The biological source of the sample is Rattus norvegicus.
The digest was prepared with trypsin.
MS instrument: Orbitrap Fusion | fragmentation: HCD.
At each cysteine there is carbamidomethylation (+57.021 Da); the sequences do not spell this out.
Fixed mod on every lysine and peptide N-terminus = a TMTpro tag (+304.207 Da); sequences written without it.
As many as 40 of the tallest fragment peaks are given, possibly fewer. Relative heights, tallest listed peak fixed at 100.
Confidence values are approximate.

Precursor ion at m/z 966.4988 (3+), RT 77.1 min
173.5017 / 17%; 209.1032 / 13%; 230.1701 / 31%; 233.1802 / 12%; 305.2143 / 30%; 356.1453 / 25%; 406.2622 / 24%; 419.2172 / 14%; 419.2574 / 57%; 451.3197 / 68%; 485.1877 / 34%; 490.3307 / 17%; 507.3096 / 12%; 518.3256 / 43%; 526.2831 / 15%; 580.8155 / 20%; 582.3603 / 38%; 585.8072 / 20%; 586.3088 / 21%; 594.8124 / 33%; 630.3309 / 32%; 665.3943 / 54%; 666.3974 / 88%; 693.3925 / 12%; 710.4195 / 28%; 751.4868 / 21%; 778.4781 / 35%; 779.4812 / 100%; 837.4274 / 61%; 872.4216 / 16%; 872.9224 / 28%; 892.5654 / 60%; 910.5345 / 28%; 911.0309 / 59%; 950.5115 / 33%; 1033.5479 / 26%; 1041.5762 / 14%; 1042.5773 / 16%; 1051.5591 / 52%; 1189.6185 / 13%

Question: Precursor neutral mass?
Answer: 2896.475 Da, calculated as (m/z − 1.00728) × 3.

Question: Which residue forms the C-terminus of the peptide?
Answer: Lysine [K].

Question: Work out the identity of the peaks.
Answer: 451.3197 = y1 | 582.3603 = y2 | 710.4195 = y3 | 910.5345 = y5 | 1041.5762 = y6 | 406.2622 = b1 | 507.3096 = b2 | 837.4274 = b5 | 950.5115 = b6 | 1051.5591 = b7 | 594.8124 = b8++ | 630.3309 = b9++ | 872.4216 = b13++ | 693.3925 = y3-NH3 | 1033.5479 = b7-H2O | 585.8072 = b8-H2O++ | 356.1453 = int. PEE | 485.1877 = int. PEEE | 305.2143 = intact tag | 586.3088 = b8-H2O++ isotope | 872.9224 = b13++ isotope | 1042.5773 = y6 isotope

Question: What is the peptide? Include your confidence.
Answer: TTTNDLTHAPEEEIMSLQMK
Match probability: 99%